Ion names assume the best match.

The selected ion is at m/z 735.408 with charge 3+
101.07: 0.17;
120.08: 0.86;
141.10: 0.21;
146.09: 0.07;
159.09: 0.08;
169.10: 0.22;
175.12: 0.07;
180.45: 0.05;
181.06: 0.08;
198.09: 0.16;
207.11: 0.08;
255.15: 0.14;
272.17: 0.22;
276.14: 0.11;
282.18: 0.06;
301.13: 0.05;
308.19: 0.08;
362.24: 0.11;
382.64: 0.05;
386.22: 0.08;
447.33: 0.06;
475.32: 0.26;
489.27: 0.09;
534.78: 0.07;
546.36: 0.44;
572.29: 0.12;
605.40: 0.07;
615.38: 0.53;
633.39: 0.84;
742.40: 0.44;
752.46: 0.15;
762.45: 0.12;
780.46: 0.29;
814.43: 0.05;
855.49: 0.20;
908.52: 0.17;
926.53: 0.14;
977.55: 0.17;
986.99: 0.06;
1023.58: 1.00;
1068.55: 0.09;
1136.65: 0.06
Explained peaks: [(175.12, "y1"), (272.17, "y2"), (386.22, "y3"), (572.29, "y4"), (742.40, "y6"), (855.49, "y7"), (926.53, "y8"), (1023.58, "y9"), (1136.65, "y10"), (362.24, "b1"), (475.32, "b2"), (546.36, "b3"), (633.39, "b4"), (780.46, "b5"), (908.52, "b6"), (1068.55, "b7"), (255.15, "y2-NH3"), (615.38, "b4-H2O"), (762.45, "b5-H2O"), (447.33, "a2"), (605.40, "a4"), (752.46, "a5"), (141.10, "internal-PA-CO"), (169.10, "internal-PA"), (276.14, "internal-FQ"), (282.18, "internal-LPA"), (301.13, "internal-WN"), (101.07, "Imm-Q"), (120.08, "Imm-F"), (159.09, "Imm-W")]
Putative IDs:
1) [TMTpro]-GIASFQC[Carbamidomethyl]LPALGLWNPR	very strong, 99%
PTMs: a TMTpro tag on the N-terminus and carbamidomethylation on C7
Monoisotopic mass: 2203.1897 Da
Backbone bonds with an ion: 15 of 16
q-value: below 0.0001
From protein: Adhesion G protein-coupled receptor L1 (Adgrl1, Q80TR1)
Location: 504-520
Measured neutral mass: 2203.202 Da
Order not fixed by the main ion series: G12-L13

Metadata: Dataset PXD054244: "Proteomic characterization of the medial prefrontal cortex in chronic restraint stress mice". The sample material stems from Mus musculus. Sample details: material: medial prefrontal cortex. Digestion of the proteins employed trypsin. The experiment used Orbitrap Fusion Lumos as its mass spectrometer.